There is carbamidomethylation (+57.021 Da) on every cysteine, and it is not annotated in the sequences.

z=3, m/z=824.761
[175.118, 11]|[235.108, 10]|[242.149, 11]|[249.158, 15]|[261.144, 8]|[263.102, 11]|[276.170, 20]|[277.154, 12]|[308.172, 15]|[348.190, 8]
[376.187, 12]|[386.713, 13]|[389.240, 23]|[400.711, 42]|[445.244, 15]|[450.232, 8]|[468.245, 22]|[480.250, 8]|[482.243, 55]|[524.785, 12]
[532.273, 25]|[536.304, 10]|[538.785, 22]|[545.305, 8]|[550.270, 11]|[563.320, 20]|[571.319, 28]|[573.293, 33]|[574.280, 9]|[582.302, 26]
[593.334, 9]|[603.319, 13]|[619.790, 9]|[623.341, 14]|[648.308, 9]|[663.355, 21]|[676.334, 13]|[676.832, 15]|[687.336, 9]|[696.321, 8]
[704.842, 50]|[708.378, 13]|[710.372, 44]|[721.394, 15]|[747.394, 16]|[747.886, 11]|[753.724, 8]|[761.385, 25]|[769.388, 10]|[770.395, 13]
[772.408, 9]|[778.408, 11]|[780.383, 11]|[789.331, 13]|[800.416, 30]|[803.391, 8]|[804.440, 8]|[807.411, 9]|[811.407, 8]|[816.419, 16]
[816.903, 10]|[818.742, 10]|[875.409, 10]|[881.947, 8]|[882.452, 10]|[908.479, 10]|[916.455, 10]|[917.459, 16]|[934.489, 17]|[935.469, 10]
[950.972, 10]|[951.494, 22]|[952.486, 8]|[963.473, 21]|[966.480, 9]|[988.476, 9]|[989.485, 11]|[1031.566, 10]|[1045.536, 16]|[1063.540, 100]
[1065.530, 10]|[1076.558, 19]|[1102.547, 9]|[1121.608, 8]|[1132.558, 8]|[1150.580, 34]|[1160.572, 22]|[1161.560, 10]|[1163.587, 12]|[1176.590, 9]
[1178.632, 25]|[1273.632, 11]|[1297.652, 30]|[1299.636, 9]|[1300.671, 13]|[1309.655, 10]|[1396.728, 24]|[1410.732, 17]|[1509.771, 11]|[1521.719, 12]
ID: LGHNQLHYLSMGGLQISSFKLE
Chance of being right: 0.99
Modifications: none
Backbone bonds with an ion: 16 of 21
From protein: Galectin-2 (Lgals2, Q9CQW5)
Species: Mus musculus
Order not shown by the fragments: L1-H3, N4-Q5, Q15-I16, L21-E22
Ions assigned: 261.144 y2, 389.240 y3, 536.304 y4, 623.341 y5, 710.372 y6, 1121.608 y10, 1178.632 y11, 1396.728 y13, 1509.771 y14, 308.172 b3, 550.270 b5, 663.355 b6, 800.416 b7, 400.711 b7²⁺, 963.473 b8, 482.243 b8²⁺, 1076.558 b9, 538.785 b9²⁺, 1163.587 b10, 582.302 b10²⁺, 676.334 b12²⁺, 704.842 b13²⁺, 761.385 b14²⁺, 881.947 b16²⁺, 934.489 y8-NH3, 573.293 b10-H2O²⁺, 696.321 b13-NH3²⁺, 816.419 b15-H2O²⁺, 816.903 b15-NH3²⁺, 916.455 b17-H2O²⁺, 450.232 int. SSFK, 676.832 b12²⁺ M+1, 882.452 b16²⁺ M+1

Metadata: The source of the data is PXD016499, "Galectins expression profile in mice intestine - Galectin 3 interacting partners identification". The analysed material came from Mus musculus. The enzyme used for digestion was trypsin. Fragmentation mode: HCD.